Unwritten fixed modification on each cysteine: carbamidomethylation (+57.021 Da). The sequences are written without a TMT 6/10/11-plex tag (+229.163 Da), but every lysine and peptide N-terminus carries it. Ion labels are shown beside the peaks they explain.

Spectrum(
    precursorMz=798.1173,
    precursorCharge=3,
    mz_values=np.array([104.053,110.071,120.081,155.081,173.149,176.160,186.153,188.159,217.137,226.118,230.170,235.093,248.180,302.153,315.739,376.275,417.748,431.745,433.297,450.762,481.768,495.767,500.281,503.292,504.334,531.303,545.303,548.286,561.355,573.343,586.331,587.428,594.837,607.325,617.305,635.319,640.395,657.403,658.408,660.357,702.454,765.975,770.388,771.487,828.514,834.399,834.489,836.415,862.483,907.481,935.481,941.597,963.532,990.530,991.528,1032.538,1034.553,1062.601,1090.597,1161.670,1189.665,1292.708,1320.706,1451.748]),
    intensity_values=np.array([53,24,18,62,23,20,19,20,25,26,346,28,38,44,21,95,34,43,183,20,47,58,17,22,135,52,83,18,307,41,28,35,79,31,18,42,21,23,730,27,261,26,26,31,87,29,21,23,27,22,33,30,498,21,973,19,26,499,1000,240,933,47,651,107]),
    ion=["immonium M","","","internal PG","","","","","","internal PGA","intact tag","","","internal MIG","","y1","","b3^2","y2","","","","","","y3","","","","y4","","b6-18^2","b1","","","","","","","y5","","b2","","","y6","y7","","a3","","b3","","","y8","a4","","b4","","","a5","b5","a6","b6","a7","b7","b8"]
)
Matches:
- KDCEVVMMIGLPGAGK (firm, 99%)
Modifications: only the fixed ones | Elemental formula: C96[13C]12H185N22[15N]3O28S3 | Backbone bonds with an ion: 15 of 15 | Source protein: Heterogeneous nuclear ribonucleoprotein U (HNRNPU, Q00839)

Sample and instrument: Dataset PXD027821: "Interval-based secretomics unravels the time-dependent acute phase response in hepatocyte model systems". This one is from Homo sapiens. Recorded for this sample: material: secretome (cell culture supernatant). Digestion of the proteins employed trypsin. The experiment used Q Exactive as its mass spectrometer.